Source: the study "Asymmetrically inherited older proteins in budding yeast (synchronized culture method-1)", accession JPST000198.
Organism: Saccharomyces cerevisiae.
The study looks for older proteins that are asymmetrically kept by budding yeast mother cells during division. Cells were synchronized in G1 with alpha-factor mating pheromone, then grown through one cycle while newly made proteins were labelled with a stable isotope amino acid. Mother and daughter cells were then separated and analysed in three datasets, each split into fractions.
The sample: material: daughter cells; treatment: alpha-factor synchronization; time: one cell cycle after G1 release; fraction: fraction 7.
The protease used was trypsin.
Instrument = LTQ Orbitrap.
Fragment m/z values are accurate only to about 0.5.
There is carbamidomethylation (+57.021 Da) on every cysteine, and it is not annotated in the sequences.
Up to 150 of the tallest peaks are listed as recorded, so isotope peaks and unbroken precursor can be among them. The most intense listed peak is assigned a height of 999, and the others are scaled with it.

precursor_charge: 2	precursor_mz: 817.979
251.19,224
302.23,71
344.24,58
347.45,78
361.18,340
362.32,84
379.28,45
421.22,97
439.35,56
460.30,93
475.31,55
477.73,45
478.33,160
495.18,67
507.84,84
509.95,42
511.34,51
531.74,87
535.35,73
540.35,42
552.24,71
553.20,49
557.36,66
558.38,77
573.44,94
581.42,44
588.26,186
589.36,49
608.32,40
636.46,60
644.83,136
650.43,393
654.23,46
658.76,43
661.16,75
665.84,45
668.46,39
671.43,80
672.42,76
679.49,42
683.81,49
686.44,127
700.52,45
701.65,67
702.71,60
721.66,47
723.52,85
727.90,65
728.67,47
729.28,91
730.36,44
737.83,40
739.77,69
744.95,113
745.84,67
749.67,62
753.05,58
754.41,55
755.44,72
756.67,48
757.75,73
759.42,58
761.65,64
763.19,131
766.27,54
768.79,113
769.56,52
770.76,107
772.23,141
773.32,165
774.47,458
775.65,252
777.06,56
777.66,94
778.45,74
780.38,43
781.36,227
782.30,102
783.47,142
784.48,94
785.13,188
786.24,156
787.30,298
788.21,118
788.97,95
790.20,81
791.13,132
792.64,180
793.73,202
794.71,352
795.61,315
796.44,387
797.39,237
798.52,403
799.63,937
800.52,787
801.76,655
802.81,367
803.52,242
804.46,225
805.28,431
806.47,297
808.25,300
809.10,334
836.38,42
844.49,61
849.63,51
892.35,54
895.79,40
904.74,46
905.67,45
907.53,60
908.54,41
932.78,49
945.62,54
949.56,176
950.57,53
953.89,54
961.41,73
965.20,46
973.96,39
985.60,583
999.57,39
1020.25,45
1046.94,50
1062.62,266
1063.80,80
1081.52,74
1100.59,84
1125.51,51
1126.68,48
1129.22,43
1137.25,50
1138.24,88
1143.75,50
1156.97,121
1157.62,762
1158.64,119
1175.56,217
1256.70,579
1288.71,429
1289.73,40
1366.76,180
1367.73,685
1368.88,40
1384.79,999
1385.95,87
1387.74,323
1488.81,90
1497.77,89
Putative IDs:
1. HIQVGDGLEILIVTK (99%)
Modifications: none; Elemental formula: C74H127N19O22; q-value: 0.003; Organism: Saccharomyces cerevisiae; Order taken from the database: G7-E9
Annotated peaks: 251.19 [b2], 361.18 [b3-H2O], 362.32 [b3-H2O isotope], 379.28 [b3], 460.30 [y4], 478.33 [b4], 531.74 [b10++], 535.35 [b5], 573.44 [y5], 588.26 [b11++], 644.83 [b12++], 650.43 [b6], 668.46 [y6-H2O], 686.44 [y6], 744.95 [b14++], 798.52 [y7-NH3], 809.10 [precursor-H2O++], 949.56 [b9], 950.57 [b9 isotope], 985.60 [y9], 1062.62 [b10], 1063.80 [b10 isotope], 1100.59 [y10], 1157.62 [y11], 1158.64 [y11 isotope], 1175.56 [b11], 1256.70 [y12], 1288.71 [b12], 1289.73 [b12 isotope], 1366.76 [y13-H2O], 1384.79 [y13], 1385.95 [y13 isotope], 1387.74 [b13], 1488.81 [b14], 1497.77 [y14]